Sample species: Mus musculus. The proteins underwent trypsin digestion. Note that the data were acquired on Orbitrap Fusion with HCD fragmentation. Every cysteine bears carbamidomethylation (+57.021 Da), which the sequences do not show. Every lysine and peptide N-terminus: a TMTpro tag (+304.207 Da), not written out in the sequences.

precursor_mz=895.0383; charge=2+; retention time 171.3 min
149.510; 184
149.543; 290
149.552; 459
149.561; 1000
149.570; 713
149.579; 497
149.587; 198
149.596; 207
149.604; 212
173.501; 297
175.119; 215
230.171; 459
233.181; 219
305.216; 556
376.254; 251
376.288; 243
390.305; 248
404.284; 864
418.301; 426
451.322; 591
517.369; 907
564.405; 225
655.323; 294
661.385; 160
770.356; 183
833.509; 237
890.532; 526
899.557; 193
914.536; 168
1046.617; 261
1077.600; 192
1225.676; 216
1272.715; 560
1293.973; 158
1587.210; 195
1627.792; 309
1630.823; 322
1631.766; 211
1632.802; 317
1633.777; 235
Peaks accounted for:
y1: 451.322
y2: 564.405
y5: 833.509
y6: 890.532
y8: 1046.617
y10: 1272.715
b1: 404.284
b2: 517.369
b6: 899.557
b10: 1225.676
a1: 376.288
whole tag: 305.216
Peptide call: VLPEGVGPGDIK (99%)
Calculated monoisotopic mass: 1788.0642 Da | Matched intensity: 38% | Cleavages seen: 7 of 11 | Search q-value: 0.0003 | From protein: MHC class II regulatory factor RFX1 (Rfx1, P48377) | Location: 579-590 | Measured neutral mass: 1788.062 Da